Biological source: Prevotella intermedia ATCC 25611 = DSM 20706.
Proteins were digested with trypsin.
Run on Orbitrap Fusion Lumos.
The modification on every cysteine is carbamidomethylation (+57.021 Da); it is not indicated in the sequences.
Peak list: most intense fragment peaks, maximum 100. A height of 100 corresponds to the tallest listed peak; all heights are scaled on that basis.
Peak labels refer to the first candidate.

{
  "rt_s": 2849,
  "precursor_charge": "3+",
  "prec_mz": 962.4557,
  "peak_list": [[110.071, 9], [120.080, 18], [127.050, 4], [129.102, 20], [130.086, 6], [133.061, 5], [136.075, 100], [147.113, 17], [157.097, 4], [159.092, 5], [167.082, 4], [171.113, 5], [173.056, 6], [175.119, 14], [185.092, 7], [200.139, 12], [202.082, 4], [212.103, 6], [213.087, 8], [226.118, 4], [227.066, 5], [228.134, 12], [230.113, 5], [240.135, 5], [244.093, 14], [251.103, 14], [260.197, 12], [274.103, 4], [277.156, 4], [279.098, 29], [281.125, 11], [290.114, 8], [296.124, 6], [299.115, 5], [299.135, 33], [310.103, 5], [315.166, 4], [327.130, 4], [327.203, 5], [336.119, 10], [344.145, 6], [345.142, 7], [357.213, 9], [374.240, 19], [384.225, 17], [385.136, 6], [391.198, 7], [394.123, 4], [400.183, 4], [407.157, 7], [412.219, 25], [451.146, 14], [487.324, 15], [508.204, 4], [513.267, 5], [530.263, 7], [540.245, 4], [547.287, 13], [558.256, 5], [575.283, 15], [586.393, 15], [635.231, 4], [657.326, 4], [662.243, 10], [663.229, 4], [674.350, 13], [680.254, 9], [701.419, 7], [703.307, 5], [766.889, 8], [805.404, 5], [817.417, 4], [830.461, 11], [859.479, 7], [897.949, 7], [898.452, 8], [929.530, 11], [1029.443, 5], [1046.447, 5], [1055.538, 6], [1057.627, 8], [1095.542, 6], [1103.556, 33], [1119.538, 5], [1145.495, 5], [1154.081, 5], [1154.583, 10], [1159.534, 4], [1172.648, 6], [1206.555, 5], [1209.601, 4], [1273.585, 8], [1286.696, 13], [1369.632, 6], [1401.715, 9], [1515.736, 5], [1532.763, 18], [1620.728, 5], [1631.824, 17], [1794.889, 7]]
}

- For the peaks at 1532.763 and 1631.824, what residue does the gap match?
  The interval measures 99.061 and matches valine (V), residue mass 99.068.

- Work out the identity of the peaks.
  147.113 = y1 | 260.197 = y2 | 374.240 = y3 | 487.324 = y4 | 586.393 = y5 | 701.419 = y6 | 830.461 = y7 | 929.530 = y8 | 1057.627 = y9 | 1172.648 = y10 | 1286.696 = y11 | 1401.715 = y12 | 1532.763 = y13 | 766.889 = y13²⁺ | 1631.824 = y14 | 1794.889 = y15 | 897.949 = y15²⁺ | 1103.556 = y19²⁺ | 1154.081 = y20²⁺ | 173.056 = b2 | 336.119 = b3 | 451.146 = b4 | 680.254 = b6 | 129.102 = y1-H2O | 130.086 = y1-NH3 | 357.213 = y3-NH3 | 1515.736 = y13-NH3 | 1209.601 = y21-NH3²⁺ | 662.243 = b6-H2O | 663.229 = b6-NH3 | 157.097 = internal PS-CO | 167.082 = internal PS-H2O | 185.092 = internal PS | 200.139 = internal NL-CO | 202.082 = internal SN | 212.103 = internal QT-H2O | 228.134 = internal NL | 230.113 = internal QT | 244.093 = internal DQ | 251.103 = internal DY-CO | 277.156 = internal LY | 279.098 = internal DY | 281.125 = internal PSN-H2O | 299.135 = internal PSN | 315.166 = internal SNL | 327.130 = internal DQT-H2O | 327.203 = internal VLN | 344.145 = internal VED | 345.142 = internal DQT | 391.198 = internal NLY | 394.123 = internal DYD | 400.183 = internal TPSN | 407.157 = internal YDQ | 412.219 = internal PSNL | 508.204 = internal YDQT | 575.283 = internal PSNLY | 674.350 = internal PSNLYV | 136.075 = imm(Y) | 898.452 = y15²⁺ 13C | 1154.583 = y20²⁺ 13C

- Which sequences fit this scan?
  GDYDQTPSNLYVMDNDKVEDVLNIK [very high]

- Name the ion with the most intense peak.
  The annotation at m/z 136.075 is imm(Y), which stands for the immonium ion of tyrosine.

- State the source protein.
  Cell surface protein (PI172_1433, A0AAD1BK27), residues 244 to 268 (other genes whose proteins hold it: 4).

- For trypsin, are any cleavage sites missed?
  The enzyme failed to cut after K17, giving a count of 1.